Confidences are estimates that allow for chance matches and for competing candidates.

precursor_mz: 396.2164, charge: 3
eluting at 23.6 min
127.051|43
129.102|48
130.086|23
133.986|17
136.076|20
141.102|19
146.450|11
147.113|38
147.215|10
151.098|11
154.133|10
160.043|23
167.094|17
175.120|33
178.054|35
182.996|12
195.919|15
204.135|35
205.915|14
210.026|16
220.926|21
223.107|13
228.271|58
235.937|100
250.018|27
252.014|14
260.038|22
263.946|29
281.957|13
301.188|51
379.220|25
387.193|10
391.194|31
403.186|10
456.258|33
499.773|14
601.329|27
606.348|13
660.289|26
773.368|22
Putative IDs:
1) AH[Carbamidomethyl]HEGALIPGK, probability 30%
2) AHH[Carbamidomethyl]EGALIPGK, probability 30%
3) [Carbamidomethyl]-AHHEGALIPGK, probability 15%
Identified fragments (best match):
147.113,y1
204.135,y2
301.188,y3
151.098,y3 2+
403.186,b3
660.289,b6
773.368,b7
387.193,b7 2+
129.102,y1-H2O
130.086,y1-NH3

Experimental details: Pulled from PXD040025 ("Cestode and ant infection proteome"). The sample was obtained from Temnothorax nylanderi. For digestion, trypsin was used. Setup: Q Exactive HF, HCD.